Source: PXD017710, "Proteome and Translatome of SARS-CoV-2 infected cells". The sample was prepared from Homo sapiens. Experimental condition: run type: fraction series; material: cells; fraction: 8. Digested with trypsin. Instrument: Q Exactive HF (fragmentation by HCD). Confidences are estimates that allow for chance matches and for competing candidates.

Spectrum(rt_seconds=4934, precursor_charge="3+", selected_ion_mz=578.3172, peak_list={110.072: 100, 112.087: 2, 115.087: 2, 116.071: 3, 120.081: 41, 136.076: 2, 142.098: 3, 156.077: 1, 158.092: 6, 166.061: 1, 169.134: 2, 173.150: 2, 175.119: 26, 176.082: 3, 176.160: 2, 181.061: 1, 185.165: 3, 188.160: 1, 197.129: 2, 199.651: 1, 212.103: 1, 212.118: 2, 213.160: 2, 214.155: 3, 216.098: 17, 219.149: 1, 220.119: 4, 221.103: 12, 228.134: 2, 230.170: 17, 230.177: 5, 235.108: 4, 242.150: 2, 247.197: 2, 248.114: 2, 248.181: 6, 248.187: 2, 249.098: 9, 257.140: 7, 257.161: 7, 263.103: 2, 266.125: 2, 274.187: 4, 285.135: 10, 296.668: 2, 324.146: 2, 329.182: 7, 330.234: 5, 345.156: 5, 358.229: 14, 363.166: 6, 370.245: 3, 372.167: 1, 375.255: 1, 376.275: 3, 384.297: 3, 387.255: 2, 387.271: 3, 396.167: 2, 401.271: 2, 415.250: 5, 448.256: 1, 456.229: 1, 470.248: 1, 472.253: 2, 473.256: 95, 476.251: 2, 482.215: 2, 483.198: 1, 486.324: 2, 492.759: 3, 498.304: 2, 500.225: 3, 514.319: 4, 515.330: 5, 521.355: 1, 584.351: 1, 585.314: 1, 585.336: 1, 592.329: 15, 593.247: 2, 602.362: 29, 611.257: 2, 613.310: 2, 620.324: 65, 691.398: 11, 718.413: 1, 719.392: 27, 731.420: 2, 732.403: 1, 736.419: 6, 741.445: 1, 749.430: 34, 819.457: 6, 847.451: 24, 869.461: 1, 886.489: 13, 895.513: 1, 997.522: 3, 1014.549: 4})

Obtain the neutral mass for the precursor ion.
1731.930 Da, i.e. (m/z − 1.00728) × 3.

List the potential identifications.
[+229.1629]-QDFVQHFSQIVR
Confidence: near certain, 99%
Next best: none found

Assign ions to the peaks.
175.119 is y1 | 274.187 is y2 | 387.271 is y3 | 515.330 is y4 | 602.362 is y5 | 749.430 is y6 | 886.489 is y7 | 1014.549 is y8 | 358.229 is b1 | 473.256 is b2 | 620.324 is b3 | 719.392 is b4 | 847.451 is b5 | 492.759 is b6²⁺ | 158.092 is y1-NH3 | 257.161 is y2-NH3 | 370.245 is y3-NH3 | 498.304 is y4-NH3 | 584.351 is y5-H2O | 585.336 is y5-NH3 | 731.420 is y6-H2O | 732.403 is y6-NH3 | 869.461 is y7-NH3 | 997.522 is y8-NH3 | 456.229 is b2-NH3 | 330.234 is a1 | 592.329 is a3 | 691.398 is a4 | 819.457 is a5 | 185.165 is int. IV-CO | 213.160 is int. IV | 214.155 is int. QI-CO | 216.098 is int. SQ | 228.134 is int. VQ | 235.108 is int. FS | 242.150 is int. QI | 257.140 is int. HF-CO | 263.103 is int. DF | 266.125 is int. QH | 285.135 is int. HF | 329.182 is int. SQI | 345.156 is int. FSQ-H2O | 363.166 is int. FSQ | 372.167 is int. HFS | 476.251 is int. FSQI | 500.225 is int. QHFS | 110.072 is immonium H | 112.087 is immonium R-NH3 | 120.081 is immonium F | 230.170 is whole tag

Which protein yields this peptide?
Farnesyl pyrophosphate synthase (FDPS, P14324), residues 81 to 92.

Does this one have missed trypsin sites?
No site was missed.

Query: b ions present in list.
b1, b2, b3, b4, b5 and b6.

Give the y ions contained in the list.
y1, y2, y3, y4, y5, y6, y7 and y8.